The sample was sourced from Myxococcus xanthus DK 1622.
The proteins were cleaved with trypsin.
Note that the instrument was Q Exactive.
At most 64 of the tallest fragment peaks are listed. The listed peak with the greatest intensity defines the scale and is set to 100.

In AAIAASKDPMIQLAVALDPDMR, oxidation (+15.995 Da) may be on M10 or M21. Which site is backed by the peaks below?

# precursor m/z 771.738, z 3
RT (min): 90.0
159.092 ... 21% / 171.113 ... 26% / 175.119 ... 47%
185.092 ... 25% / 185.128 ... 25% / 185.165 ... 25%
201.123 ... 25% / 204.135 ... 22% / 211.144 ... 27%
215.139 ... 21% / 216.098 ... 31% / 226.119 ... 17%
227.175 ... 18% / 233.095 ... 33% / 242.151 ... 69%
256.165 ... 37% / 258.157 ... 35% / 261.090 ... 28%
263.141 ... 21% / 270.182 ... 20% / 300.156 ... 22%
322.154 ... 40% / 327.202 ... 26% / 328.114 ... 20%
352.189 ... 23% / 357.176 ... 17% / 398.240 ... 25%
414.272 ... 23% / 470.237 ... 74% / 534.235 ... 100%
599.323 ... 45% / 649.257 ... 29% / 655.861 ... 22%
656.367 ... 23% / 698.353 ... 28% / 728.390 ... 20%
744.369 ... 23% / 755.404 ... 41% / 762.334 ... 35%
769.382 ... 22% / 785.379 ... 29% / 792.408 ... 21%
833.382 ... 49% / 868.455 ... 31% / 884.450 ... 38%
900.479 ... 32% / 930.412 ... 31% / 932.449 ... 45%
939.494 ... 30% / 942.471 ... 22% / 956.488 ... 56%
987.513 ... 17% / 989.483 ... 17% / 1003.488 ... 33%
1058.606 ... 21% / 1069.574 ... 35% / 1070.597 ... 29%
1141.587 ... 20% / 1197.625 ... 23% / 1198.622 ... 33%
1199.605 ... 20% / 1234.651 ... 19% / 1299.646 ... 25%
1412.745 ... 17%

The peptide is AAIAASKDPMIQLAVALDPDM(ox)R, with the modification on M21. Ion(s) y4 at 534.235, y7 at 833.382 and b10 at 956.488: match for M21, no match for M10.

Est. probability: 0.99
Assignments:
mz,ion
175.119,y1
322.154,y2
534.235,y4
649.257,y5
833.382,y7
932.449,y8
1003.488,y9
256.165,b3
327.202,b4
398.240,b5
728.390,b8
956.488,b10
1069.574,b11
1197.625,b12
599.323,b12^2+
655.861,b13^2+
258.157,y2-64
769.382,y7-64
868.455,y8-64
939.494,y9-64
470.237,b10-17^2+
987.513,b20-18^2+
242.151,internal AVA
300.156,internal ALD
328.114,internal DPD
656.367,b13^2+ 13C
1198.622,b12 13C